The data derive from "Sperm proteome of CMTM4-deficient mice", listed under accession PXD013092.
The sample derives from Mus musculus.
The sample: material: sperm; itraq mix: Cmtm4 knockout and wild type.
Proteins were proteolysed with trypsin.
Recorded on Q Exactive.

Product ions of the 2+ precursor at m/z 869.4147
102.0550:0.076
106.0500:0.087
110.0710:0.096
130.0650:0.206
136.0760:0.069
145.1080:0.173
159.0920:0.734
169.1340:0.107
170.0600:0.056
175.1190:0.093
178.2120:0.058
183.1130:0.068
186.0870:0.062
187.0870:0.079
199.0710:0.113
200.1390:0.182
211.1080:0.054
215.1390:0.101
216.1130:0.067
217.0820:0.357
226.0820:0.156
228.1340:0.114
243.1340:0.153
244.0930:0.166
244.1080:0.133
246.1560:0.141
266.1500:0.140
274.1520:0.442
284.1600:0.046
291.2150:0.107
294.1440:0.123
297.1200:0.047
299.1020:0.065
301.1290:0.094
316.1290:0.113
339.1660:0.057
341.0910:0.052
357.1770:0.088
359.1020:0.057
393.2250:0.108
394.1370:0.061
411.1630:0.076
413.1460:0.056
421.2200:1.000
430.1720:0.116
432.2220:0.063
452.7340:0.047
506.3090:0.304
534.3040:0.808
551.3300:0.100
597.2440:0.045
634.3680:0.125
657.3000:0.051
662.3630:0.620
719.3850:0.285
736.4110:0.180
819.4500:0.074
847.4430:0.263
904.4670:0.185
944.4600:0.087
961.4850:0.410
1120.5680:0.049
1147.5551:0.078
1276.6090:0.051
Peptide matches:
* (+144.10)-EFIQGQGGWENLES (near certain, 99%)
Molecular formula: C74[13C]3H112N19[15N]O26
Error: +1.2 ppm
Explained intensity: 77%
Backbone bonds with an ion: 11 of 13
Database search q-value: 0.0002
Protein: Bcl-2-like protein 15 (Bcl2l15, Q08ED0)
Protein positions: 154-167
Neutral mass: 1736.815 Da
Interpreted peaks:
102.0550:0.076 immonium E
106.0500:0.087 y1+
110.0710:0.096 ?
130.0650:0.206 ?
136.0760:0.069 ?
145.1080:0.173 tag ion
159.0920:0.734 immonium W
169.1340:0.107 ?
170.0600:0.056 ?
175.1190:0.093 ?
178.2120:0.058 ?
183.1130:0.068 ?
186.0870:0.062 int(QG)
187.0870:0.079 ?
199.0710:0.113 ?
200.1390:0.182 int(NL-CO)
211.1080:0.054 ?
215.1390:0.101 int(LE-CO)
216.1130:0.067 int(GW-CO)
217.0820:0.357 y2-H2O+
226.0820:0.156 int(EN-H2O)
228.1340:0.114 int(NL)
243.1340:0.153 int(LE)
244.0930:0.166 int(EN)
244.1080:0.133 int(GW)
246.1560:0.141 a1+
266.1500:0.140 ?
274.1520:0.442 b1+
284.1600:0.046 ?
291.2150:0.107 ?
294.1440:0.123 ?
297.1200:0.047 ?
299.1020:0.065 ?
301.1290:0.094 int(GGW)
316.1290:0.113 int(WE)
339.1660:0.057 int(ENL-H2O)
341.0910:0.052 ?
357.1770:0.088 int(ENL)
359.1020:0.057 ?
393.2250:0.108 a2+
394.1370:0.061 ?
411.1630:0.076 ?
413.1460:0.056 ?
421.2200:1.000 b2+
430.1720:0.116 int(WEN)
432.2220:0.063 ?
452.7340:0.047 ?
506.3090:0.304 a3+
534.3040:0.808 b3+
551.3300:0.100 ?
597.2440:0.045 ?
634.3680:0.125 a4+
657.3000:0.051 ?
662.3630:0.620 b4+
719.3850:0.285 b5+
736.4110:0.180 ?
819.4500:0.074 a6+
847.4430:0.263 b6+
904.4670:0.185 b7+
944.4600:0.087 b8-NH3+
961.4850:0.410 b8+
1120.5680:0.049 ?
1147.5551:0.078 b9+
1276.6090:0.051 b10+